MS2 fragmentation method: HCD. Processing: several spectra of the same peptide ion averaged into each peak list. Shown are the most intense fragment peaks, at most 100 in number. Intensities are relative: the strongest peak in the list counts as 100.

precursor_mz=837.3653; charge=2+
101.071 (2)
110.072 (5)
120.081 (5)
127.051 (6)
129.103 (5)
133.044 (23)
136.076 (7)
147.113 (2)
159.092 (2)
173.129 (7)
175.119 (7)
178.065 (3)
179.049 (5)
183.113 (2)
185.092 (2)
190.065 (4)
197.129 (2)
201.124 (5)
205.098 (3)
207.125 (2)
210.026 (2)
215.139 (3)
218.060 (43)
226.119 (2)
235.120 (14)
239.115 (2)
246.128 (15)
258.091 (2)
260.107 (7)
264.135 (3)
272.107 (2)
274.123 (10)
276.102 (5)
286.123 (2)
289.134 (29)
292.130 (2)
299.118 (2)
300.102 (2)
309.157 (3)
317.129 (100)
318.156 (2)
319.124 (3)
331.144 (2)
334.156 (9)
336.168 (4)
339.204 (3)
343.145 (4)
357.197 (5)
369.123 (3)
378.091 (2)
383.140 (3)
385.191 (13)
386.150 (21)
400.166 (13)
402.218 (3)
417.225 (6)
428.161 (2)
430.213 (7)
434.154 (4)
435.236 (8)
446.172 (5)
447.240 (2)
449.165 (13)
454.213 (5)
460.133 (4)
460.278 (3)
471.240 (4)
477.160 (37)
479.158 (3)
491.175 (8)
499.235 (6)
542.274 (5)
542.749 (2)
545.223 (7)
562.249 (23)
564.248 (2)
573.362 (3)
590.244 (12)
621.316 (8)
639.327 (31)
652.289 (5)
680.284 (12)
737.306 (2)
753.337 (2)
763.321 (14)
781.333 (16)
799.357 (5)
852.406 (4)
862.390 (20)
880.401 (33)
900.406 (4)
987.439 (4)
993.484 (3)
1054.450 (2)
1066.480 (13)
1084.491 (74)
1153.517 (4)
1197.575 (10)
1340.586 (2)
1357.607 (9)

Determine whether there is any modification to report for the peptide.
Yes - carbamidomethylation on C1, carbamidomethylation on C4 and carbamidomethylation on C9.

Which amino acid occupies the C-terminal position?
Tryptophan [W].

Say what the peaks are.
205.098,y1 +W
542.274,y4 +HTV
639.327,y5 +P
799.357,y6 +C[Carbamidomethyl]
900.406,y7 +T
987.439,y8 +S
1084.491,y9 +P
542.749,y9++
1197.575,y10 +L
1357.607,y11 +C[Carbamidomethyl]
218.060,b2 +C[Carbamidomethyl]G
317.129,b3 +V
477.160,b4 +C[Carbamidomethyl]
590.244,b5 +L
621.316,y5-H2O
1066.480,y9-H2O
299.118,b3-H2O
133.044,a1
190.065,a2
289.134,a3
449.165,a4
562.249,a5
173.129,internal-TV-CO
183.113,internal-TV-H2O
185.092,internal-PS
201.124,internal-TV
207.125,internal-PH-CO
235.120,internal-PH
239.115,internal-HT
246.128,internal-C[Carbamidomethyl]L-CO
258.091,internal-C[Carbamidomethyl]P
260.107,internal-VC[Carbamidomethyl]
274.123,internal-C[Carbamidomethyl]L
318.156,internal-PHT-H2O
336.168,internal-PHT
430.213,internal-GVC[Carbamidomethyl]L
435.236,internal-PHTV
446.172,internal-PSTC[Carbamidomethyl]
680.284,internal-PSTC[Carbamidomethyl]PH
110.072,Imm-H
159.092,Imm-W

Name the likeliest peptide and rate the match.
C[Carbamidomethyl]GVC[Carbamidomethyl]LPSTC[Carbamidomethyl]PHTVW [99%]

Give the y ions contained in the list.
y1, y4, y5, y6, y7, y8, y9, y10 and y11.